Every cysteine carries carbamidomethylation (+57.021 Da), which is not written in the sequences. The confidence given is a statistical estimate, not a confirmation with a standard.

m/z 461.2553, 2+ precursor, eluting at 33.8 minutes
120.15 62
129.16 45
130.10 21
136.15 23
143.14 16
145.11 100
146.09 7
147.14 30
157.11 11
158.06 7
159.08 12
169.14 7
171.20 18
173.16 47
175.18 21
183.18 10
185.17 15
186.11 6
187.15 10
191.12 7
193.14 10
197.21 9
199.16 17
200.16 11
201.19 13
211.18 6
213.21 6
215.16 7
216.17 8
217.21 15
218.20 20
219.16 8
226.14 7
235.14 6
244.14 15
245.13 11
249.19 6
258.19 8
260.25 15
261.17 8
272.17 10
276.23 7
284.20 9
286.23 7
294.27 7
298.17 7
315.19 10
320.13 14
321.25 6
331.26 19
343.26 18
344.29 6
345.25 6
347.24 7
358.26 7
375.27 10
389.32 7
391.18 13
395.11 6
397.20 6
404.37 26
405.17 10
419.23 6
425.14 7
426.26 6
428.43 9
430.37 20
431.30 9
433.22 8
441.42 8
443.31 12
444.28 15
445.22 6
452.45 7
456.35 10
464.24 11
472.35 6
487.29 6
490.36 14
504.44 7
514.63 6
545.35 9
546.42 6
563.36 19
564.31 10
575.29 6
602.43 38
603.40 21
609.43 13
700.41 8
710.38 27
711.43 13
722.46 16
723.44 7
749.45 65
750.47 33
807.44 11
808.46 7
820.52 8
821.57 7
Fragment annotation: 145.11 is a2 | 749.45 is y7 | 120.15 is F immonium | 173.16 is b2 | 129.16 is y1-H2O | 602.43 is y6 | 750.47 is y7 13C | 147.14 is y1 | 430.37 is y4 | 331.26 is y3 | 260.25 is y2 | 320.13 is b3 | 375.27 is y7²⁺ | 545.35 is y5 | 820.52 is y8
Assignment: TAFGDVALK (very high, 99%)
PTMs: none; Chemical formula: C42H68N10O13; Mass error: -0.7 ppm; Intensity explained: 37%; Backbone bonds with an ion: 8 of 8; Protein: Integrin beta (A0A913YC70); Taxon: Exaiptasia diaphana; Order not shown by the fragments: none

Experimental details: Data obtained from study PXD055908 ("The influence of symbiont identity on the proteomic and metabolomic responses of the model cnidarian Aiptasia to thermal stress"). Organism: Exaiptasia diaphana. Recorded for this sample: material: host tissue fraction (symbionts removed). Digestion was done with trypsin. Fragmentation: HCD; instrument: Orbitrap Fusion Lumos. Fragment tolerance: 0.5 m/z.